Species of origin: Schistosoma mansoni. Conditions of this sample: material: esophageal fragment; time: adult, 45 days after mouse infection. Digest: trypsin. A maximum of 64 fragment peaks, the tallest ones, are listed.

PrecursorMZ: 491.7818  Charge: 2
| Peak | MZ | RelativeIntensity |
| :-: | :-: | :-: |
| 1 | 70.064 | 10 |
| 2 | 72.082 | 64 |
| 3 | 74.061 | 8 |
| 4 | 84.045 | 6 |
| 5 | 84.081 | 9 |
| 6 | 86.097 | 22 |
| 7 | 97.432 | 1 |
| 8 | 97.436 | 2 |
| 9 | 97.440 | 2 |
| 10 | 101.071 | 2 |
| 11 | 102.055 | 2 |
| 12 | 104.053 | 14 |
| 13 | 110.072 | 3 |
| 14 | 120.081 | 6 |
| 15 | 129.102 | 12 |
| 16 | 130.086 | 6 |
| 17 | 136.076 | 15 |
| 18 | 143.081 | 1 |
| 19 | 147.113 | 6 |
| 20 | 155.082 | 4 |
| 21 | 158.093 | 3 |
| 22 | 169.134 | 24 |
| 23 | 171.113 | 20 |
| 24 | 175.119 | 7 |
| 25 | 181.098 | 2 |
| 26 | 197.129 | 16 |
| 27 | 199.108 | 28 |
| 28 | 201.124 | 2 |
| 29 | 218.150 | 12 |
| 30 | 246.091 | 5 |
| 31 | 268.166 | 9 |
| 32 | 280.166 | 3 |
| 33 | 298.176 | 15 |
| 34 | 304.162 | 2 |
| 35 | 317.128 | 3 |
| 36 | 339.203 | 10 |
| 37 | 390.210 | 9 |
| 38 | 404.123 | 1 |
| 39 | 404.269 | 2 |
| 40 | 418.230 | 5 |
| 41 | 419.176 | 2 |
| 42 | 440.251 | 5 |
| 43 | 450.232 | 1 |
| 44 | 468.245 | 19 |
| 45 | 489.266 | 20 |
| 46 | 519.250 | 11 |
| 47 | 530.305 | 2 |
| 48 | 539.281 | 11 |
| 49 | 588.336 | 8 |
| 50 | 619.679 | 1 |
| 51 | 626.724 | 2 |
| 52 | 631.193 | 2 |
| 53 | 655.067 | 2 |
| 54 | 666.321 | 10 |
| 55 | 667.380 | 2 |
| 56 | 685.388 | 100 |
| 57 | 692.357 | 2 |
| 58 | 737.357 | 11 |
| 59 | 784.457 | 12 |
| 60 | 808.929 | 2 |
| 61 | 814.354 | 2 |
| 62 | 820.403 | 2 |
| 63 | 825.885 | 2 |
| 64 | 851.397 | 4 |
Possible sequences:
1) TPVPVAAEAK, firm
Modified residues: none
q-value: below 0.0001
Measured neutral mass: 981.549 Da
Peaks accounted for:
- 70.064: imm(P)
- 72.082: imm(V)
- 74.061: a1
- 84.045: imm(E-H2O)
- 84.081: imm(K-NH3)
- 102.055: imm(E)
- 129.102: y1-H2O
- 130.086: y1-NH3
- 143.081: int. AA
- 147.113: y1
- 169.134: int. PV-CO
- 171.113: a2
- 181.098: b2-H2O
- 197.129: int. PV
- 199.108: b2
- 201.124: y2-NH3
- 218.150: y2
- 268.166: int. PVA
- 280.166: b3-H2O
- 298.176: b3
- 339.203: int. PVAA
- 418.230: y4
- 468.245: int. PVAAE
- 489.266: y5
- 539.281: int. PVAAEA
- 588.336: y6
- 667.380: y7-H2O
- 685.388: y7
- 784.457: y8
Apparently also in the isolation window: MNAFEGGTR (2+), giving y1 175.119, b2 246.091, b3 317.128, y4 390.210, y5 519.250, y6 666.321, y7 737.357, y8 851.397